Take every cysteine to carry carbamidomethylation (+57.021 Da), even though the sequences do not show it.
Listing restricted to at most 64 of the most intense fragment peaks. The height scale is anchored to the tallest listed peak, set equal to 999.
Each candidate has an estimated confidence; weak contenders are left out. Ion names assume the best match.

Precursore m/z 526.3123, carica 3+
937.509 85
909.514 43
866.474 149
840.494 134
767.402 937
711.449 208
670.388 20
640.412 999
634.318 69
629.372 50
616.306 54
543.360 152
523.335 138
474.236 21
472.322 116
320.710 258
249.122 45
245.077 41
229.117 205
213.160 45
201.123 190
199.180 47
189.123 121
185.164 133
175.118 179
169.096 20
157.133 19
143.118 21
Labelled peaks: 169.096 AP internal, 175.118 y1, 201.123 VE-CO internal, 229.117 VE internal, 245.077 ED internal, 320.710 y6²⁺, 472.322 y4, 523.335 b5, 543.360 y5, 640.412 y6, 711.449 y7, 767.402 b7, 866.474 b8, 909.514 a9, 937.509 b9
First choice: RGLPVEDVAPAALLR
Assignment confidence: very strong, 99%
Other possibilities: none
Formula: C70H121N21O20 | Monoisotopic mass: 1575.9097 Da | Precursor error: +3.4 ppm | Cleavages seen: 7 of 14 | Measured neutral mass: 1575.915 Da

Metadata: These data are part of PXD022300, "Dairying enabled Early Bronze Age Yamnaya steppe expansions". The digestion used trypsin. Acquired on Q Exactive HF.